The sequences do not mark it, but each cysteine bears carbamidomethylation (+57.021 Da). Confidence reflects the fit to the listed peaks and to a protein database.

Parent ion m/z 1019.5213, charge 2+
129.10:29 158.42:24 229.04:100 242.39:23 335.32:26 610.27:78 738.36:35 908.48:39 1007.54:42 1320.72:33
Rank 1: EASMEGIVTIVGLKPETTY
Confidence: 0.90
Next best: -
Precursor mass error: -2.9 ppm | Matched intensity: 53% | From protein: Neural cell adhesion molecule 1 (NCAM1, P13591) | Position in protein: 564-582 | Observed mass: 2037.028 Da
Matched peaks: 610.27 y5, 738.36 y6, 908.48 y8, 1007.54 y9, 1320.72 y12

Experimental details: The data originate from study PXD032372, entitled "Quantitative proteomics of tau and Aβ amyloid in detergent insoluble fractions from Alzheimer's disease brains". Derived from Homo sapiens. Sample conditions: material: frontal cortex; clinical group: Alzheimer's disease. Proteins were cut into peptides with trypsin. MS instrument: Orbitrap Eclipse | fragmentation: HCD.